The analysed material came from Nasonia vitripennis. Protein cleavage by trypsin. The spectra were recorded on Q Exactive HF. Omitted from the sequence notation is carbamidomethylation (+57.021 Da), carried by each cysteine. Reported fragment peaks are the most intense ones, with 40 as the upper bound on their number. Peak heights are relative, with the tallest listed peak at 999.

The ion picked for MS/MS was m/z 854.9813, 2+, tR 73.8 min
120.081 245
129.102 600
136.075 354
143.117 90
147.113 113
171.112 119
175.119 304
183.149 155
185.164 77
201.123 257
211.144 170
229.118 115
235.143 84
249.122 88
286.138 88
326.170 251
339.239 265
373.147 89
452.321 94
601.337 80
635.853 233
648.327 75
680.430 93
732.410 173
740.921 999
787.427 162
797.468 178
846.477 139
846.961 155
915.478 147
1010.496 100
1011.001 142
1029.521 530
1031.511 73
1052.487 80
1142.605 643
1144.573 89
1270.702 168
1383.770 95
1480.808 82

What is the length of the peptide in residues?
14 residues in total.

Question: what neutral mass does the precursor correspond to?
Neutral mass = 2 × (m/z − 1.00728) = 1707.948 Da.

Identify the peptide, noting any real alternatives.
* DLPLKLNQWNNVVR, confident, 99%

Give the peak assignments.
y12++: 740.921
y9: 1142.605
y8: 1029.521
y1: 175.119
int(PLK): 339.239
a2: 201.123
b3: 326.170
y10++: 635.853
y13++: 797.468
y12-NH3++: 732.410
int(LP): 211.144
y10: 1270.702
y6: 787.427
int(LP-CO): 183.149
y7: 915.478
b2: 229.118
y11: 1383.770
int(LPLK): 452.321
b6: 680.430
y5: 601.337

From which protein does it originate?
Bifunctional glutamate/proline--tRNA ligase (A0A7M7QFY7), residues 1326 to 1339.

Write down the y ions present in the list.
y1, y5, y6, y7, y8, y9, y10, y11, y12 and y13.

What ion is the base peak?
The peak at m/z 740.921 belongs to y12++, i.e. the last 12 residues (PLKLNQWNNVVR), charge 2+.